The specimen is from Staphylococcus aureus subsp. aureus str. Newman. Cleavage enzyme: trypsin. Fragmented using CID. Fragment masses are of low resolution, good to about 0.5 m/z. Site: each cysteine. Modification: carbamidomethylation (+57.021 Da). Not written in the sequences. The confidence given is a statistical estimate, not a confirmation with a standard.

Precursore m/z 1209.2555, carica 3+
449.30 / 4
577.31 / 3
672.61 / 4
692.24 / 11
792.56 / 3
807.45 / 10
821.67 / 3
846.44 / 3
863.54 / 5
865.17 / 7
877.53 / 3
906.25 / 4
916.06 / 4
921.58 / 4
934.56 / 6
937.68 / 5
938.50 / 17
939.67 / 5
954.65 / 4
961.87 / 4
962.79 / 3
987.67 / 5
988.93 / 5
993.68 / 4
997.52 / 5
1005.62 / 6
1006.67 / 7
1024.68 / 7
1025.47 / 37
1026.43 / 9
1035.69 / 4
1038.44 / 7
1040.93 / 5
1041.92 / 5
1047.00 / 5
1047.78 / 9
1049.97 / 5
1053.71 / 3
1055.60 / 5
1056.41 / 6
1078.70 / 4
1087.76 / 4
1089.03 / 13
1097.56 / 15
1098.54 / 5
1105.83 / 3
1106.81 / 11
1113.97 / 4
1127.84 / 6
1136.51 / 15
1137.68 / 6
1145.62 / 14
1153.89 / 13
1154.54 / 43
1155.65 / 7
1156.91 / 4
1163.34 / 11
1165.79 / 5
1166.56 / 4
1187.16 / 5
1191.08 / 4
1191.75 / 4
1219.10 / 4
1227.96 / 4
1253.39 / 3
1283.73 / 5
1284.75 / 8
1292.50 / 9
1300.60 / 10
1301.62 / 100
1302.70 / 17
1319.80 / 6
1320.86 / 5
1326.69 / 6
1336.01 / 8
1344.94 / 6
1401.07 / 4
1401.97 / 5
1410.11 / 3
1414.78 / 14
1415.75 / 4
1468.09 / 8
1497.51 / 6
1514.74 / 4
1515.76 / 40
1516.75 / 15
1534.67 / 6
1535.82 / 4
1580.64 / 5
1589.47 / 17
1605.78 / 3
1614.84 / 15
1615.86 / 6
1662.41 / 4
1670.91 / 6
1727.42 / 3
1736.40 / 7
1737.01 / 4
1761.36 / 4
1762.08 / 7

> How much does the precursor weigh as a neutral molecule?
In daltons, 3624.745, from (m/z − 1.00728) × 3.

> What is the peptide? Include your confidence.
1. IK[Label:13C(6)15N(2)]NENANAATALTDVTTQFVTIFESMDNEYMK[Label:13C(6)15N(2)] (confident)

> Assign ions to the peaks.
[(1301.62, "y10+"), (1154.54, "y9+"), (1515.76, "y12+"), (1025.47, "y8+"), (938.50, "y7+"), (1589.47, "b29++"), (1302.70, "y10+ isotope"), (1097.56, "b21-H2O++"), (1516.75, "y12+ isotope"), (1136.51, "y9-H2O+"), (1614.84, "y13+"), (1414.78, "y11+"), (1153.89, "y19++"), (1106.81, "b21++ or b11+"), (1163.34, "b22++"), (807.45, "y6+"), (1026.43, "y8+ isotope"), (1292.50, "b24-H2O++"), (1336.01, "b25-H2O++"), (1155.65, "y9+ isotope"), (1006.67, "b19++"), (1736.40, "b31++"), (1137.68, "y9-H2O+ isotope"), (934.56, "b9+"), (1344.94, "b25++"), (1615.86, "y13+ isotope"), (1670.91, "b30++"), (863.54, "b8+"), (939.67, "y7+ isotope"), (1415.75, "y11+ isotope"), (1035.69, "b10+"), (449.30, "y3+"), (1737.01, "b17+"), (792.56, "b7+")]

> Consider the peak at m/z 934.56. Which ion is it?
The ion b9+ accounts for m/z 934.56: the first 9 residues (IKNENANAA), charge 1+.